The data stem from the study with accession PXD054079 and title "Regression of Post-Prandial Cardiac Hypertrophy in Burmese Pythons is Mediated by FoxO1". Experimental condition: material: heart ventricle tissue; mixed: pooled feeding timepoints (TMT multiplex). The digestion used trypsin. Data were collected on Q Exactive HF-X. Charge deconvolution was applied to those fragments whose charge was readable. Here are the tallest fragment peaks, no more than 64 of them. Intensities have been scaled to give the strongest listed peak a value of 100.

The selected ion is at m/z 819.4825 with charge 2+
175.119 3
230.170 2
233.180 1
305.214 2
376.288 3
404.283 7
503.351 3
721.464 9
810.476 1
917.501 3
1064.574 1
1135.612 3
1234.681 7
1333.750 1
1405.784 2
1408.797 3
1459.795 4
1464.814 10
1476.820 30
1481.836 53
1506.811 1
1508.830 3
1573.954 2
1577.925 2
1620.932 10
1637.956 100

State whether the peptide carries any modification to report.
Yes, the peptide is modified: a TMTpro tag on the N-terminus and a TMTpro tag on K7.

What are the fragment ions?
mz,ion
175.119,y1 +R
721.464,y3 +K[TMTpro]N
1064.574,y6 +NND
1135.612,y7 +A
1234.681,y8 +V
404.283,b1 +[TMTpro]-V
503.351,b2 +V
917.501,b6
376.288,a1
810.476,prec-H2O++
1637.956,prec
305.214,tag ion

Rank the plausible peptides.
#1 [TMTpro]-VVANNDK[TMTpro]NR 99%

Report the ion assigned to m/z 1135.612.
Assignment for m/z 1135.612: y7, i.e. the last 7 residues (ANNDKNR), charge 1+.

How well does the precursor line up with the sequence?
Theory gives m/z 819.4826; the error is then -0.1 ppm.

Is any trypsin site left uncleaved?
Missed after K7; count 1.

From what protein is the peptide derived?
Filamin-C (FLNC, A0A9F5IMK9), residues 329 to 337.